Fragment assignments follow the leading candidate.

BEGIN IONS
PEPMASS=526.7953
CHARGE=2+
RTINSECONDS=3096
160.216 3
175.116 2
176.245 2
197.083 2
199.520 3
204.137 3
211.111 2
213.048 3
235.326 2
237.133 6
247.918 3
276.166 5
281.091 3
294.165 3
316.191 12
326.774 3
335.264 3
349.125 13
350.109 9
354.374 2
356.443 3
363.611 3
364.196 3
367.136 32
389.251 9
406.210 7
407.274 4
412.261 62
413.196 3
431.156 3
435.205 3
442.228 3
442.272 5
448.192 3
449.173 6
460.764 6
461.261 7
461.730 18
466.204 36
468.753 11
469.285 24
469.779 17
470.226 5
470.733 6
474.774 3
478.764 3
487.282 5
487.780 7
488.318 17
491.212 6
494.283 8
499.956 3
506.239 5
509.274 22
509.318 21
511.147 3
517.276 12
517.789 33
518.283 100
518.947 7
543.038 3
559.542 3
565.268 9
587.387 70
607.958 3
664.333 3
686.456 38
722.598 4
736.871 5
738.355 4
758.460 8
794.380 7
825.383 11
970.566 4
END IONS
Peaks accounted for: 175.12 y1 +R, 276.17 y2 +T, 389.25 y3 +L, 488.32 y4 +V, 587.39 y5 +V, 686.46 y6 +V, 412.26 y7^2 +H, 469.29 y8^2 +N, 367.14 b3 +DNH, 466.20 b4 +V, 565.27 b5 +V, 664.33 b6 +V, 460.76 y8-NH3^2, 213.05 b2-NH3, 349.13 b3-H2O, 350.11 b3-NH3, 448.19 b4-H2O, 449.17 b4-NH3, 517.79 precursor-H2O^2, 518.28 precursor-NH3^2, 237.13 int. HV
Possible identities:
1. DNHVVVLTR	99%
Precursor error: -1.3 ppm | Share of listed intensity explained: 61% | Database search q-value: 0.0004 | From protein: Serine/threonine-protein kinase Nek9 (NEK9, Q8TD19) | Organism: Homo sapiens | Residues whose order the peaks leave open: none

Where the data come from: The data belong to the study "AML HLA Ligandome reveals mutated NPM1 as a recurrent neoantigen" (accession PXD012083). The sample was sourced from Homo sapiens. Sample details: material: peripheral blood mononuclear cells; clinical group: acute myeloid leukemia; extract: HLA-bound peptides (immunoprecipitation). Prep note: protease digestion skipped. MS/MS fragmentation: CID.